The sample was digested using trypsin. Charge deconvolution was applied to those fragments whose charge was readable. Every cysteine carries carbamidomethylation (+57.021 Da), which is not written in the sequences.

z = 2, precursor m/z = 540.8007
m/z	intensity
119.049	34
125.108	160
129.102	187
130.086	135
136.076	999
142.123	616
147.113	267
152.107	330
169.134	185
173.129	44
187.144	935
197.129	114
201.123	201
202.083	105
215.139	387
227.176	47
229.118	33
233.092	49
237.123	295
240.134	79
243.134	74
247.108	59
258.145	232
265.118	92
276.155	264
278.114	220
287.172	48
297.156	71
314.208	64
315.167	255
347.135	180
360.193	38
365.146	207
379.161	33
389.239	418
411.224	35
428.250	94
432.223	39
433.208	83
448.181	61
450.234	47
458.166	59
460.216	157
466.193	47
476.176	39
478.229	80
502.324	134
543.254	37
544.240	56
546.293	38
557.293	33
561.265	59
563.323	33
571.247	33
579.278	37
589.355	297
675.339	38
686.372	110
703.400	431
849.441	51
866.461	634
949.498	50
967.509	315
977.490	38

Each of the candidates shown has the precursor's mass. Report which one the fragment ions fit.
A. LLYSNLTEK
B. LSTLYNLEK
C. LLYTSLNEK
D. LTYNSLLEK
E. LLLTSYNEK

D. b and y ions matched: 4 for A, 5 for B, 4 for C, 10 for D and 4 for E.

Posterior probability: 0.99
Peak labels: 129.102 = y1-H2O; 130.086 = y1-NH3; 136.076 = Y immonium; 147.113 = y1; 173.129 = internal SL-CO; 187.144 = a2; 197.129 = b2-H2O; 201.123 = internal SL; 202.083 = internal NS; 215.139 = b2; 227.176 = internal LL; 237.123 = internal TY-CO; 243.134 = internal LE; 247.108 = internal TY-H2O; 258.145 = y2-H2O; 265.118 = internal TY; 276.155 = y2; 278.114 = internal YN; 297.156 = internal NSL-H2O; 314.208 = internal SLL; 315.167 = internal NSL; 347.135 = internal YNS-H2O; 360.193 = b3-H2O; 365.146 = internal YNS; 379.161 = internal TYN; 389.239 = y3; 428.250 = internal NSLL; 466.193 = internal TYNS; 478.229 = internal YNSL; 502.324 = y4; 561.265 = b5-H2O; 579.278 = b5; 589.355 = y5; 675.339 = b6-NH3; 686.372 = y6-NH3; 703.400 = y6; 849.441 = y7-NH3; 866.461 = y7; 949.498 = y8-H2O; 967.509 = y8